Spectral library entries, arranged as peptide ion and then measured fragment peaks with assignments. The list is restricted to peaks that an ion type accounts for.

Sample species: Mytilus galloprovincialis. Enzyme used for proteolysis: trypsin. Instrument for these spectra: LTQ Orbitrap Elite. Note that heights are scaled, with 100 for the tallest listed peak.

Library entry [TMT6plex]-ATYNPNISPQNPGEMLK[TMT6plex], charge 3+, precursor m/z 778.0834
m/z = 1090.578; I = 13; annotation = b8
m/z = 1003.533; I = 16; annotation = b7
m/z = 903.513; I = 79; annotation = y6
m/z = 890.459; I = 90; annotation = b6
m/z = 806.463; I = 38; annotation = y5
m/z = 679.361; I = 100; annotation = b4
m/z = 651.362; I = 16; annotation = a4
m/z = 565.315; I = 42; annotation = b3
m/z = 537.322; I = 11; annotation = a3
m/z = 489.360; I = 21; annotation = y2
m/z = 402.255; I = 16; annotation = b2
m/z = 376.276; I = 44; annotation = y1
m/z = 230.170; I = 79; annotation = cleaved tag
m/z = 136.076; I = 25; annotation = immonium Y
Confidence: 99%